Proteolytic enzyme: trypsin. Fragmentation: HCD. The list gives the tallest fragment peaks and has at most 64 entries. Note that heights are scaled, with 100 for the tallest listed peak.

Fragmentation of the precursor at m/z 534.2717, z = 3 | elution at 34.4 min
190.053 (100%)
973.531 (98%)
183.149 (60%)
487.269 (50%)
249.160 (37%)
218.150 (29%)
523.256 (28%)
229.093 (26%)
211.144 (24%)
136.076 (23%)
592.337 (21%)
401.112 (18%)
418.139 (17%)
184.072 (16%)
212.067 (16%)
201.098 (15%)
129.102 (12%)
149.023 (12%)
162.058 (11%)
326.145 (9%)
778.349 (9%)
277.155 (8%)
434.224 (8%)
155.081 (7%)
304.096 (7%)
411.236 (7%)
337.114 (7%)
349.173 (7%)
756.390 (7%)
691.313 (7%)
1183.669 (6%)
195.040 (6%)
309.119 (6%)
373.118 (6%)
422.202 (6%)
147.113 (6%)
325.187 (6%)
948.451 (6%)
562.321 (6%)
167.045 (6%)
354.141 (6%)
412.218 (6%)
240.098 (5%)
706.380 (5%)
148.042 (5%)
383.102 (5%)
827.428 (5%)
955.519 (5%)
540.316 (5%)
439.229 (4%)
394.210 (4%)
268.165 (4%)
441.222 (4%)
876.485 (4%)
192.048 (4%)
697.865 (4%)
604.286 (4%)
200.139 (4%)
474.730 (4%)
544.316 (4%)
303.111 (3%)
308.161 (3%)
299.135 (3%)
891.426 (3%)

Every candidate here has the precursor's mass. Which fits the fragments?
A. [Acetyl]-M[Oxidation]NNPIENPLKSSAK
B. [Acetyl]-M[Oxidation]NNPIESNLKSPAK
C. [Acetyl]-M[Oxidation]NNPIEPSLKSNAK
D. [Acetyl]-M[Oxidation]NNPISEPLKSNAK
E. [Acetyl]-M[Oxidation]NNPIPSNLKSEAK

Candidate E, [Acetyl]-M[Oxidation]NNPIPSNLKSEAK.

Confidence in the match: confident, 99%
Annotated peaks: y1-H2O = 129.102, y1 = 147.113, a1 = 162.058, internal PI-CO = 183.149, b1 = 190.053, y2-H2O = 200.139, internal NN-CO = 201.098, internal PI = 211.144, y2 = 218.150, internal NN = 229.093, b2-CH4SO = 240.098, internal PSN = 299.135, b2 = 304.096, internal NPI = 325.187, internal NNP = 326.145, b3-CH4SO = 354.141, b3-NH3 = 401.112, internal IPSN = 412.218, b3 = 418.139, y4 = 434.224, internal NNPI = 439.229, y9 2+ = 487.269, internal PSNLK = 540.316, y5 = 562.321, y11 2+ = 592.337, y13-NH3 2+ = 697.865, y13 2+ = 706.380, y8 = 876.485, y9-H2O = 955.519, y9 = 973.531, y11 = 1183.669